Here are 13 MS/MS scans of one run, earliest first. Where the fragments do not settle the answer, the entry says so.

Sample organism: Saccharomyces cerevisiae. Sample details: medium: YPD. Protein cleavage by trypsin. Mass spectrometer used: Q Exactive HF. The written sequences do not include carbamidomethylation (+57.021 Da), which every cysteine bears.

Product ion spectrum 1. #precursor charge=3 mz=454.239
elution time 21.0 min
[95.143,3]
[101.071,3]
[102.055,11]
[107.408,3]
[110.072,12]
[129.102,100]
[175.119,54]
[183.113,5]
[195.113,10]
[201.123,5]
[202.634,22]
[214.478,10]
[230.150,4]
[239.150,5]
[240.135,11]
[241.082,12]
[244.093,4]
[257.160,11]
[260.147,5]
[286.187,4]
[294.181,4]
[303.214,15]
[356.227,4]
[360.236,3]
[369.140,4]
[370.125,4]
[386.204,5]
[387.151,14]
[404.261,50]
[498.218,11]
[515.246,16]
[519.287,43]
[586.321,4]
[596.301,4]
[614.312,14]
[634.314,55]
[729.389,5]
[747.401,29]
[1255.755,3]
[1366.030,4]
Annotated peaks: 175.12 y1 +R | 303.21 y2 +K | 404.26 y3 +T | 202.63 y3²⁺ | 519.29 y4 +D | 260.15 y4²⁺ | 634.31 y5 +D | 747.40 y6 +L | 257.16 b2 +KQ | 386.20 b3 +E | 515.25 b4 +E | 614.31 b5 +V | 286.19 y2-NH3 | 729.39 y6-H2O | 239.15 b2-H2O | 240.14 b2-NH3 | 498.22 b4-NH3 | 596.30 b5-H2O | 586.32 a5 | 230.15 int(TK) | 369.14 int(QEE-H2O) | 387.15 int(QEE) | 101.07 imm(Q) | 102.06 imm(E)
Match: KQEEVLDDTKR 0.99
Matched intensity: 68%
Organism: Saccharomyces cerevisiae

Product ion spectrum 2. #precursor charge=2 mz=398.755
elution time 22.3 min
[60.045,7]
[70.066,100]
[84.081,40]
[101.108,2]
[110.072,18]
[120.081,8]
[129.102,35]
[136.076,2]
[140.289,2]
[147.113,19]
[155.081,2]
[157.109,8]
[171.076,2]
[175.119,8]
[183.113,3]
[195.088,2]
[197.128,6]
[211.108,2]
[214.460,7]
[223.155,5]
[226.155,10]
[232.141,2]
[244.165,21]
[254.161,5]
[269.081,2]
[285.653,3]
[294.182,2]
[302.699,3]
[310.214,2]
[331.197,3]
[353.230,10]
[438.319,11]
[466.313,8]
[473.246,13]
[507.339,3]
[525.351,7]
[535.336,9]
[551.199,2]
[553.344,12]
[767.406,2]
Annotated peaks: 147.11 y1 +K | 244.17 y2 +P | 331.20 y3 +S | 254.16 b2 +RP | 353.23 b3 +V | 466.31 b4 +L | 553.34 b5 +S | 129.10 y1-H2O | 226.16 y2-H2O | 535.34 b5-H2O | 438.32 a4 | 525.35 a5 | 197.13 int(PV) | 310.21 int(PVL) | 60.05 imm(S) | 70.07 imm(P) | 84.08 imm(K-NH3) | 101.11 imm(K)
Match: RPVLSPK 0.99
Matched intensity: 76%
Organism: Saccharomyces cerevisiae

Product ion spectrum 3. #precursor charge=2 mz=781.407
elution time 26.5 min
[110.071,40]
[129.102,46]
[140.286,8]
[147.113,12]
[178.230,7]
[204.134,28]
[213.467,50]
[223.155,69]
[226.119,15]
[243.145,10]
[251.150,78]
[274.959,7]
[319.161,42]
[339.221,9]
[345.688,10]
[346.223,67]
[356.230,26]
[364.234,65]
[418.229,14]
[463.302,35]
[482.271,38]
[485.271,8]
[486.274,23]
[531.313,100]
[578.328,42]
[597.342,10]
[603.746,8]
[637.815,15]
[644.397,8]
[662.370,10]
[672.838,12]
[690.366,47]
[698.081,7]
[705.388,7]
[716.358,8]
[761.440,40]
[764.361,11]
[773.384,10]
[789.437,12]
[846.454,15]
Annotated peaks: 147.11 y1 +K | 716.36 y7 | 773.38 y8 +G | 482.27 b4 | 690.37 b6 +AH | 789.44 b7 +V | 846.45 b8 +G | 672.84 b13²⁺ | 129.10 y1-H2O | 662.37 a6 | 761.44 a7 | 110.07 imm(H)
Match: RPLDAHVGPSENAAK 0.90
Matched intensity: 27%
Organism: Saccharomyces cerevisiae

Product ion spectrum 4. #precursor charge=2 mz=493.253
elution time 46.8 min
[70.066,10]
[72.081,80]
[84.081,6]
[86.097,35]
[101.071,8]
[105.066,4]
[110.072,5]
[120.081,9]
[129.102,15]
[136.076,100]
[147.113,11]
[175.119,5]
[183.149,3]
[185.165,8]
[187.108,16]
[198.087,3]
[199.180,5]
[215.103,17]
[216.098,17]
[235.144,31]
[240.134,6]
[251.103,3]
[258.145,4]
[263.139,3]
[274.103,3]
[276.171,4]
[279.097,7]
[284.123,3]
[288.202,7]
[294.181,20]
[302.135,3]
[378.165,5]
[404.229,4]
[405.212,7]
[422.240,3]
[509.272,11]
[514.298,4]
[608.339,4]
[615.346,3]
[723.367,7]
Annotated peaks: 147.11 y1 +K | 294.18 y2 +F | 422.24 y3 +Q | 509.27 y4 +S | 608.34 y5 +V | 723.37 y6 +D | 263.14 b2 +VY | 378.17 b3 +D | 129.10 y1-H2O | 276.17 y2-H2O | 404.23 y3-H2O | 405.21 y3-NH3 | 235.14 a2 | 187.11 int(VS) | 198.09 int(SQ-H2O) | 215.10 int(DV) | 216.10 int(SQ) | 251.10 int(YD-CO) | 279.10 int(YD) | 284.12 int(DVS-H2O) | 302.14 int(DVS) | 72.08 imm(V) | 84.08 imm(K-NH3) | 101.07 imm(Q) | 120.08 imm(F) | 136.08 imm(Y)
Match: VYDVSQFK 0.99
Matched intensity: 80%
Organism: Saccharomyces cerevisiae

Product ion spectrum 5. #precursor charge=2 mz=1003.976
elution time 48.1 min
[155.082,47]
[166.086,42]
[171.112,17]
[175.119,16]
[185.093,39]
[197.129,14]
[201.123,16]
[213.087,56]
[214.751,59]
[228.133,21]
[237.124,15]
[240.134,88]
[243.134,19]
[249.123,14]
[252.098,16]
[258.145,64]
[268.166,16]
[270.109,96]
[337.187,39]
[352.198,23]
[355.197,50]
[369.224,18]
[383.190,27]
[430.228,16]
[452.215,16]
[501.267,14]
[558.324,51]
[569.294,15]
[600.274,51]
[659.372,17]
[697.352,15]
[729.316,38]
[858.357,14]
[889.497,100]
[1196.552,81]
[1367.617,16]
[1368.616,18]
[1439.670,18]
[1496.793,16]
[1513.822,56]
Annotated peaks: 600.27 y5 | 729.32 y6 +E | 858.36 y7 +E | 1196.55 y10 +PQL | 1367.62 y12 +GN | 213.09 b2 +DP | 270.11 b3 +G | 383.19 b4 +L | 569.29 b6 +SV | 697.35 b8 +AG | 252.10 b3-H2O | 452.22 b5-H2O | 185.09 a2 | 355.20 a4 | 228.13 int(VAG) | 240.13 int(GLS-H2O) | 258.15 int(GLS) | 268.17 int(PGL) | 1368.62 y12 13C
Match: DPGLSVAGNPQLEEHDNSK 0.99
Matched intensity: 54%
Organism: Saccharomyces cerevisiae

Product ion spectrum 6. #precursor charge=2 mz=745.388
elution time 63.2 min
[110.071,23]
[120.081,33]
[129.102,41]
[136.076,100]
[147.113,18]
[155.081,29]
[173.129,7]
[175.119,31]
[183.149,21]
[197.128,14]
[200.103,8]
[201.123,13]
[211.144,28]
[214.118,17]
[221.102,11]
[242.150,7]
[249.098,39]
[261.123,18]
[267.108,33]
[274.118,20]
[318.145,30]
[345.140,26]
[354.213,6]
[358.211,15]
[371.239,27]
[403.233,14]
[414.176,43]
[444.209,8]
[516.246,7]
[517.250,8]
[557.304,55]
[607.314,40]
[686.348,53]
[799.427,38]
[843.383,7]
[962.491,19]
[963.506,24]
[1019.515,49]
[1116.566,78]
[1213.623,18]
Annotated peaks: 175.12 y1 +R | 371.24 y3 +PV | 557.30 y5 +GE | 686.35 y6 +E | 799.43 y7 +L | 962.49 y8 +Y | 1019.52 y9 +G | 1116.57 y10 +P | 1213.62 y11 +P | 607.31 y11²⁺ | 354.21 y3-NH3 | 155.08 int(PG) | 183.15 int(LP-CO) | 197.13 int(PV) | 211.14 int(LP) | 318.15 int(PGY) | 136.08 imm(Y)
Match: YLPPGYLEGEPVR 0.99
Matched intensity: 59%
Organism: Saccharomyces cerevisiae

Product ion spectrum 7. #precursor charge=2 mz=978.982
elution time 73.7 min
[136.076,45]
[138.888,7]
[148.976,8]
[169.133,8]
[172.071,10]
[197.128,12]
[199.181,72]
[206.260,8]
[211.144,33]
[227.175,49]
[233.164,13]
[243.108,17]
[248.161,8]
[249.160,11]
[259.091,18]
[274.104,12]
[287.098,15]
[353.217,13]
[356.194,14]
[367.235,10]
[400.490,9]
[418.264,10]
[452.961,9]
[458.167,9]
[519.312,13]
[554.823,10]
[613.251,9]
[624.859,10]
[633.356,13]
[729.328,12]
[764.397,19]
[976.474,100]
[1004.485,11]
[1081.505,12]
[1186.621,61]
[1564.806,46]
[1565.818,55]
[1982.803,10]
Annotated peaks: 248.16 y2 +TK | 418.26 y4 +GI | 519.31 y5 +T | 633.36 y6 +N | 764.40 y7 +M | 976.47 y9 +PD | 1186.62 y11 +PL | 227.18 b2 +LL | 199.18 a2 | 172.07 int(NG) | 211.14 int(PL) | 259.09 int(EE) | 287.10 int(NGD) | 458.17 int(PDMN)
Match: LLNGDEEPLPDMNTGITK 0.90
Matched intensity: 54%
Organism: Saccharomyces cerevisiae

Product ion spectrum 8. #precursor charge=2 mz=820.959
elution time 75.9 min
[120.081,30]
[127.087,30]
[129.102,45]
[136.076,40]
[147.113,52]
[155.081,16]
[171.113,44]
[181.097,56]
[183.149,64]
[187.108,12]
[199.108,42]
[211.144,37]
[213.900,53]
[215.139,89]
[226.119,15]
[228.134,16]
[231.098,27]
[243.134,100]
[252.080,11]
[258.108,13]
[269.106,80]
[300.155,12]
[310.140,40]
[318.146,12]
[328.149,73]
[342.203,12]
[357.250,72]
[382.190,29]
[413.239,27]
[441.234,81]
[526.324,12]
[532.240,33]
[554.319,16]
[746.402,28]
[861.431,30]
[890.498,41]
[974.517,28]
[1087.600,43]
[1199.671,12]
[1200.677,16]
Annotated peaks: 147.11 y1 +K | 357.25 y3 +PI | 746.40 y7 | 861.43 y8 +D | 974.52 y9 +L | 1087.60 y10 +L | 1200.68 y11 +I | 211.14 b2 +IP | 441.23 b4 +TE | 554.32 b5 +I | 129.10 y1-H2O | 183.15 a2 | 413.24 a4 | 526.32 a5 | 310.14 int(PTE-H2O) | 328.15 int(PTE) | 342.20 int(LLD)
Match: IPTEILLDNSSTPIK 0.99
Matched intensity: 45%
Organism: Saccharomyces cerevisiae

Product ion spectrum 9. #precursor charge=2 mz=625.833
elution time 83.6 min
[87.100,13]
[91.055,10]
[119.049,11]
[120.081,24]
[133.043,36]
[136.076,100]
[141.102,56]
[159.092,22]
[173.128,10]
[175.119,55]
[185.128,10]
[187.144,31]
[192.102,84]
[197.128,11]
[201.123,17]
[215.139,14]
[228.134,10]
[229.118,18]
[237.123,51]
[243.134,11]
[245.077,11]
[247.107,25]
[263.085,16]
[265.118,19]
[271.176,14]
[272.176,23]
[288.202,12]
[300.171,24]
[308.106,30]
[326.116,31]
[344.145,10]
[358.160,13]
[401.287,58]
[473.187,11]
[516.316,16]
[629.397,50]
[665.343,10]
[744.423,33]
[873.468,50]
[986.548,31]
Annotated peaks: 175.12 y1 +R | 288.20 y2 +L | 401.29 y3 +I | 516.32 y4 +D | 629.40 y5 +I | 744.42 y6 +D | 873.47 y7 +E | 986.55 y8 +I | 265.12 b2 +YT | 271.18 y2-NH3 | 247.11 b2-H2O | 237.12 a2 | 187.14 int(TI-CO) | 197.13 int(TI-H2O) | 201.12 int(DI-CO) | 215.14 int(TI) | 229.12 int(DI) | 243.13 int(IE) | 245.08 int(ED) | 344.15 int(DID) | 358.16 int(IED) | 473.19 int(EDID) | 136.08 imm(Y)
Match: YTIEDIDILR 0.99
Matched intensity: 61%
Organism: Saccharomyces cerevisiae

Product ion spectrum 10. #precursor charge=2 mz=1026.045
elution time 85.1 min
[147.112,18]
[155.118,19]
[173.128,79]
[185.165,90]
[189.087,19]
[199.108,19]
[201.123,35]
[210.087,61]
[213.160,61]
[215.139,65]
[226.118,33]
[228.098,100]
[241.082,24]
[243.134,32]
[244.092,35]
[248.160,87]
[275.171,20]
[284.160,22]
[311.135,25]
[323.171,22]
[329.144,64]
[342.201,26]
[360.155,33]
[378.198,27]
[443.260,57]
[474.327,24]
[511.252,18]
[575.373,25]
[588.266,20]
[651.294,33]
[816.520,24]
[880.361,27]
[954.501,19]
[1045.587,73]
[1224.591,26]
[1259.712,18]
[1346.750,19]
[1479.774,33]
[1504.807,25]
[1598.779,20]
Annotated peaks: 147.11 y1 +K | 248.16 y2 +T | 474.33 y4 +LI | 575.37 y5 +T | 816.52 y7 +LQ | 1045.59 y9 +ND | 1259.71 y11 +TI | 1346.75 y12 +S | 1504.81 y14 +GT | 228.10 b3-H2O
Match: ASSITSGTSTINDLQTLITK 0.90
Matched intensity: 28%
Organism: Saccharomyces cerevisiae

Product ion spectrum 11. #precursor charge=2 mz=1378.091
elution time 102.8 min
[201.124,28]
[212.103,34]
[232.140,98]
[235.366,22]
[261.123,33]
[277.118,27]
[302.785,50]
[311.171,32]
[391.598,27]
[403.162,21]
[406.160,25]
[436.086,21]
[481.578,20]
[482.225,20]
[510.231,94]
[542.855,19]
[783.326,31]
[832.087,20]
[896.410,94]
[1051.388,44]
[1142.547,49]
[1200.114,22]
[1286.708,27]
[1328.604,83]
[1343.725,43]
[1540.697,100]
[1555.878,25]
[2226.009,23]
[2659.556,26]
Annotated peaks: 232.14 y2 +GR | 510.23 y4 +YD | 783.33 y7 +GTD | 896.41 y8 +L | 1142.55 y10 +FV | 1328.60 y12 +GE | 1540.70 y14 +PD | 277.12 b2 +EF
Match: EFLDSGSACFTPDGEFVLGTDYDGR 0.90
Matched intensity: 50%
Organism: Saccharomyces cerevisiae

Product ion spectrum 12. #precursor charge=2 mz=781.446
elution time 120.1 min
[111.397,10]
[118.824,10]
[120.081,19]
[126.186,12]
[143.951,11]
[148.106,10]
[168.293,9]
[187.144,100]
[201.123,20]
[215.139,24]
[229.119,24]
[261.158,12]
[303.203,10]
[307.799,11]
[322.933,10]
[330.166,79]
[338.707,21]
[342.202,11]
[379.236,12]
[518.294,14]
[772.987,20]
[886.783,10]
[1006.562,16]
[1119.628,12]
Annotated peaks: 303.20 y3 +GVK | 518.29 y5 +SQ | 1006.56 y9 | 215.14 b2 +TL | 330.17 b3 +D | 187.14 a2 | 201.12 int(IS) | 229.12 int(LD) | 261.16 int(LF) | 342.20 int(LDL) | 120.08 imm(F)
Match: TLDLLDLFISQGVK 0.90
Matched intensity: 67%
Organism: Saccharomyces cerevisiae

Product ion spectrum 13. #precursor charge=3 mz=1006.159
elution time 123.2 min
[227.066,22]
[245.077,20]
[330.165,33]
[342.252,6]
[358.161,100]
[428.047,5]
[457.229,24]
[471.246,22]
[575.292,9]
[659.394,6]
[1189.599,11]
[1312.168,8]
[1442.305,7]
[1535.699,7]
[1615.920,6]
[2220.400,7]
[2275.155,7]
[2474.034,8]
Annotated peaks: 575.29 y4 | 1189.60 y9 | 245.08 b2 +[Acetyl]-SD | 358.16 b3 +I | 471.25 b4 +L | 227.07 b2-H2O | 330.17 a3 | 457.23 int(DILD)
Match: [Acetyl]-SDILDEIVIEDVVANCPQEFLQYHK 0.60